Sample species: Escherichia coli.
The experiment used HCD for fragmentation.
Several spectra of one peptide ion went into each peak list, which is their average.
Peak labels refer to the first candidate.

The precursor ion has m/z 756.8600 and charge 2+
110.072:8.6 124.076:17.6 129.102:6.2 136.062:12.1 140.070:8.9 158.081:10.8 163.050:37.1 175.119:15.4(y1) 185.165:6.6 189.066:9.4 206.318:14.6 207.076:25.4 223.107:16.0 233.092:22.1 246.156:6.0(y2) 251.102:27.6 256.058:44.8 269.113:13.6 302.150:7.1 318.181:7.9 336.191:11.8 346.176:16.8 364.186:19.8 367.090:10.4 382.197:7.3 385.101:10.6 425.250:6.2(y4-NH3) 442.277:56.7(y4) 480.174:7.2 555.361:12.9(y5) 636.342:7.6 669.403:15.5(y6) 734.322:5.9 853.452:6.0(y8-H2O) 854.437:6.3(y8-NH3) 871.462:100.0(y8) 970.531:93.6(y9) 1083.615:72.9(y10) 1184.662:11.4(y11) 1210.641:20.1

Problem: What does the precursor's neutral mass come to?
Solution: 1511.705 Da = 2 × (m/z − 1.00728).

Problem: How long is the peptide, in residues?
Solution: Residues: 13.

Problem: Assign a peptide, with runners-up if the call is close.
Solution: M[Oxidation]T[Phospho]TIVDSNLPVAR
Match probability: 98%

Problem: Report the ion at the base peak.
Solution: The ion at m/z 871.462 is y8, corresponding to the last 8 residues (DSNLPVAR), charge 1+.